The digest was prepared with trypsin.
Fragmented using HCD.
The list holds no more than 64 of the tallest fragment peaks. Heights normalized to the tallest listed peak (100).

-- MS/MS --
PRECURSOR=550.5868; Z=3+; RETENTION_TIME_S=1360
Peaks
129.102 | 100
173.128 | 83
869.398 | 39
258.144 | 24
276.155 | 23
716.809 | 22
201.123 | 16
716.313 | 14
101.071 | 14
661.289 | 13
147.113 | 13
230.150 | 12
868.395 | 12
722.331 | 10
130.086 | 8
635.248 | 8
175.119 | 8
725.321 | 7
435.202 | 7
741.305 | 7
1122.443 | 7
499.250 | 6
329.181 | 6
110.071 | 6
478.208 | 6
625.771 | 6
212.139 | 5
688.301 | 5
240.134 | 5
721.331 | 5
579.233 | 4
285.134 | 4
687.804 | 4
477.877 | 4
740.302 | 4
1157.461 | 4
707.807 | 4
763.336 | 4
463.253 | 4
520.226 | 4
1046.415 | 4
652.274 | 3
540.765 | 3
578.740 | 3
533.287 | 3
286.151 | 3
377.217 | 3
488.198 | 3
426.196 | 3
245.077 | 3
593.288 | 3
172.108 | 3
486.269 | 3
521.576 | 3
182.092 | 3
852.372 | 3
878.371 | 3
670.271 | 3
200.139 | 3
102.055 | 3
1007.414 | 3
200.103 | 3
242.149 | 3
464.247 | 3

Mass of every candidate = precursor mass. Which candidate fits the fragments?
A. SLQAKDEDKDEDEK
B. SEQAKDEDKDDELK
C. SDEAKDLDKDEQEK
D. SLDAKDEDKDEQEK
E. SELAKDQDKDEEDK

Final answer: A, SLQAKDEDKDEDEK.

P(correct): 99%
Ions assigned: y1 (147.113), y2 (276.155), y4 (520.226), y5 (635.248), y7 (878.371), y8 (1007.414), y9 (1122.443), y10^2+ (625.771), y11^2+ (661.289), y12^2+ (725.321), y13^3+ (521.576), b2 (201.123), b3 (329.181), b12^2+ (687.804), y1-H2O (129.102), y1-NH3 (130.086), y2-H2O (258.144), y12-H2O^2+ (716.313), y12-NH3^2+ (716.809), b8-H2O (869.398), b8-H2O^2+ (435.202), b9-H2O^2+ (499.250), a2 (173.128), internal-QA-CO (172.108), internal-QA (200.103), internal-AK (200.139), internal-LQ (242.149), internal-DE (245.077), internal-KDED (488.198), Q immonium (101.071), E immonium (102.055), b12^2+ 13C (688.301)